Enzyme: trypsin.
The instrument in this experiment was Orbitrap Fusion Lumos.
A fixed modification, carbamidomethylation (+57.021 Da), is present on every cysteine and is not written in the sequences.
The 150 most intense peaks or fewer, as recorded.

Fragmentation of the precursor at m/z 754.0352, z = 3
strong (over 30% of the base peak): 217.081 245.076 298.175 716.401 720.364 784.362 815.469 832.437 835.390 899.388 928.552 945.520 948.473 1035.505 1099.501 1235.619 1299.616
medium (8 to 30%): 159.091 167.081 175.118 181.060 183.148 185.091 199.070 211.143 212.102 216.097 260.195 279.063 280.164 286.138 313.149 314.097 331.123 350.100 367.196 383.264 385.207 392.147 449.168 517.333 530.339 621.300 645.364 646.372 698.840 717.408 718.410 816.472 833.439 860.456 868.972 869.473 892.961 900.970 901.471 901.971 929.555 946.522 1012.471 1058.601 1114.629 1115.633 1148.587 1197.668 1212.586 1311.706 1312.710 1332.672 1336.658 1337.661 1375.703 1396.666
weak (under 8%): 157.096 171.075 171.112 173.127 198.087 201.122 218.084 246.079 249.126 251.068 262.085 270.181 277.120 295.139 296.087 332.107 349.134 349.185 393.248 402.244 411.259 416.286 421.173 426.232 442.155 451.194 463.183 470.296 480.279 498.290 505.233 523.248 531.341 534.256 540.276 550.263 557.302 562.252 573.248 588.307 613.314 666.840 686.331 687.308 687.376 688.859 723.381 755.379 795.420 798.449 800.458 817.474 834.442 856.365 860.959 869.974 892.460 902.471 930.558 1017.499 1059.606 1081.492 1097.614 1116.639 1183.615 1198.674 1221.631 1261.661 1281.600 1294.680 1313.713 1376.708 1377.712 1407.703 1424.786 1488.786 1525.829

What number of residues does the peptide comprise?
The peptide has 19 residues.

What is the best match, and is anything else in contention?
#1 DESQPNTLNM[+15.9949]WIVADNLRK (99%)

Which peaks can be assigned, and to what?
y4+ at 530.339, y5+ +D at 645.364, y6+ +A at 716.401, y7+ +V at 815.469, y8+ +I at 928.552, y9+ +W at 1114.629, y10+ +M[+15.9949] at 1261.661, y11+ +N at 1375.703, y12+ +L at 1488.786, y13++ +T at 795.420, y15++ +PN at 900.970, b2+ +DE at 245.076, b3+ +S at 332.107, y7-NH3+ at 798.449, y10-CH4SO+ at 1197.668, y11-CH4SO+ at 1311.706, y12-CH4SO+ at 1424.786, y15-CH4SO++ at 868.972, y15-NH3++ at 892.460, b3-H2O+ at 314.097, b4-H2O+ at 442.155, a2+ at 217.081, int. VAD at 286.138, int. SQP-H2O at 295.139, int. SQP at 313.149, int. PNTL at 426.232, int. PNTLN at 540.276, int. PNTLNM[+15.9949] at 687.308, immonium W at 159.091, a2+ isotope at 218.084, b2+ isotope at 246.079, y4+ isotope at 531.341, y5+ isotope at 646.372, y6+ isotope at 717.408, y6+ 2nd isotope at 718.410, y7+ isotope at 816.472, y7+ 2nd isotope at 817.474, y15-CH4SO++ isotope at 869.473, y15-CH4SO++ 2nd isotope at 869.974, y15-NH3++ isotope at 892.961, y15++ isotope at 901.471, y15++ 2nd isotope at 901.971, y15++ 3rd isotope at 902.471, y8+ isotope at 929.555, y8+ 2nd isotope at 930.558, y9+ isotope at 1115.633, y9+ 2nd isotope at 1116.639, y10-CH4SO+ isotope at 1198.674, y11-CH4SO+ isotope at 1312.710, y11-CH4SO+ 2nd isotope at 1313.713, y11+ isotope at 1376.708, y11+ 2nd isotope at 1377.712

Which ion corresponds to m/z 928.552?
The ion at m/z 928.552 is y8+, corresponding to the last 8 residues (IVADNLRK), charge 1+.

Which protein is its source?
Aspartate-semialdehyde dehydrogenase (asd, A5FKA9), residues 292 to 310.